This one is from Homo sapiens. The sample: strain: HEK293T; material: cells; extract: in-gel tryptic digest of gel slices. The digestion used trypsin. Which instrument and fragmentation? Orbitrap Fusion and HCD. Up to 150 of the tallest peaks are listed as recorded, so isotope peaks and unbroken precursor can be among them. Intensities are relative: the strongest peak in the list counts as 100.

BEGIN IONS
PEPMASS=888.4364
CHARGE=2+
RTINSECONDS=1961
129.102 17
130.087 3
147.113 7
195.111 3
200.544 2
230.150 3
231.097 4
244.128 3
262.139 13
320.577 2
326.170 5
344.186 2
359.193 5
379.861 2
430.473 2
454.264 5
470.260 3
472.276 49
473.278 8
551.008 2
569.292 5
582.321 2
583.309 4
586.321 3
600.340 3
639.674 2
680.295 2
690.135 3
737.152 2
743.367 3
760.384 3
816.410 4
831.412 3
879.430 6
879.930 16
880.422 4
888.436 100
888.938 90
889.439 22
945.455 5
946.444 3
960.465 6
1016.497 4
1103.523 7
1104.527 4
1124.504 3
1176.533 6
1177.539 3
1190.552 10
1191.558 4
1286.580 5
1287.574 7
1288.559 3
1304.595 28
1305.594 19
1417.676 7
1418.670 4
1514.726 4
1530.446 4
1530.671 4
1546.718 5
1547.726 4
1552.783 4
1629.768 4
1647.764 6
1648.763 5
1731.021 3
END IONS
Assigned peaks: 147.113 [y_1 +K] | 262.139 [y_2 +D] | 600.340 [y_5 +QPL] | 816.410 [y_7 +SE] | 945.455 [y_8 +E] | 1016.497 [y_9 +A] | 1103.523 [y_10 +S] | 1190.552 [y_11 +S] | 1417.676 [y_13 +LN] | 1546.718 [y_14 +E] | 1647.764 [y_15 +T] | 230.150 [b_2 +KT] | 359.193 [b_3 +E] | 472.276 [b_4 +L] | 586.321 [b_5 +N] | 760.384 [b_7 +SS] | 831.412 [b_8 +A] | 960.465 [b_9 +E] | 1176.533 [b_11 +SE] | 1304.595 [b_12 +Q] | 1514.726 [b_14 +PL] | 1629.768 [b_15 +D] | 129.102 [y_1-H2O] | 130.087 [y_1-NH3] | 244.128 [y_2-H2O] | 582.321 [y_5-H2O] | 583.309 [y_5-NH3] | 454.264 [b_4-H2O] | 569.292 [b_5-NH3] | 743.367 [b_7-NH3] | 1286.580 [b_12-H2O] | 1287.574 [b_12-NH3] | 879.430 [prec-H2O^2] | 879.930 [prec-NH3^2] | 888.436 [prec^2] | 231.097 [int(TE)] | 326.170 [int(PLD)] | 473.278 [b_4 M+1] | 888.938 [prec^2 M+1] | 889.439 [prec^2 M+2] | 1104.527 [y_10 M+1] | 1177.539 [b_11 M+1] | 1191.558 [y_11 M+1] | 1305.594 [b_12 M+1] | 1418.670 [y_13 M+1] | 1547.726 [y_14 M+1] | 1648.763 [y_15 M+1]
Assignment: KTELNSSAESEQPLDK, 99%
Modifications: none | Elemental formula: C73H122N20O31 | Theoretical neutral mass: 1774.8585 Da | Explained intensity: 90% | Bond coverage: 13 of 15 | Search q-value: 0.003 | Source protein: PAX3- and PAX7-binding protein 1 (PAXBP1, Q9Y5B6) | Organism: Homo sapiens | Peptide ends: one end was not made by the enzyme